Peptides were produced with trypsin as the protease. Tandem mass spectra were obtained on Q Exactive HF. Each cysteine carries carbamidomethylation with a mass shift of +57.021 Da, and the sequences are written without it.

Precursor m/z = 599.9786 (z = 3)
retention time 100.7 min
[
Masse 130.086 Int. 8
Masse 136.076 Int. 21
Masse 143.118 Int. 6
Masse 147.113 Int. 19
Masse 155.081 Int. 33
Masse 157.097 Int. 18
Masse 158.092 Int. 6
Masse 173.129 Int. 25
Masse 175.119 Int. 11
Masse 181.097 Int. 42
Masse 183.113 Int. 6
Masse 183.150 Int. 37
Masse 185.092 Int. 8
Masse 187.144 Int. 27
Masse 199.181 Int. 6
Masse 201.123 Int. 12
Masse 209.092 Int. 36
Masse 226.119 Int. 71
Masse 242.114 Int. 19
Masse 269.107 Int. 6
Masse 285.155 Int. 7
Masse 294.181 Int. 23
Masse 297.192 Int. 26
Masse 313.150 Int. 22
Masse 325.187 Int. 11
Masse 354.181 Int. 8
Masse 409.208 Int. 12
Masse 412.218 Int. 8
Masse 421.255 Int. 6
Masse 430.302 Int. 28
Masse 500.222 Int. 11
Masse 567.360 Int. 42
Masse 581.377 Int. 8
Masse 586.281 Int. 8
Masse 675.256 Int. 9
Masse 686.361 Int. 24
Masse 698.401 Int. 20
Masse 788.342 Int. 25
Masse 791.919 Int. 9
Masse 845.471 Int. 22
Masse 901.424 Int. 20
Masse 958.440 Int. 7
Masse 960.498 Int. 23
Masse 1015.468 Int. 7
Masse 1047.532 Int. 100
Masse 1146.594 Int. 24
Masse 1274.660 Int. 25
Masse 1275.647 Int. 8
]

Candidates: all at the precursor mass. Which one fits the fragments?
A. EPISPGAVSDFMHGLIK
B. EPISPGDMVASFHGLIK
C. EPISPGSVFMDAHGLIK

A (EPISPGAVSDFMHGLIK). Compare the matched b and y ions: 11 for A, 6 for B and 6 for C.

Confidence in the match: confident
Fragment matches: 147.11 -> y1; 187.14 -> y3 2+; 430.30 -> y4; 567.36 -> y5; 698.40 -> y6; 845.47 -> y7; 960.50 -> y8; 1047.53 -> y9; 1146.59 -> y10; 1274.66 -> y12; 686.36 -> y13 2+; 130.09 -> y1-NH3; 209.09 -> b2-H2O; 409.21 -> b4-H2O; 155.08 -> internal PG; 157.10 -> internal SP-CO; 173.13 -> internal IS-CO; 183.11 -> internal IS-H2O; 185.09 -> internal SP; 201.12 -> internal IS; 226.12 -> internal PGA; 242.11 -> internal SPG; 269.11 -> internal MH; 313.15 -> internal SPGA; 325.19 -> internal PGAV; 412.22 -> internal PGAVS; 421.26 -> internal HGLI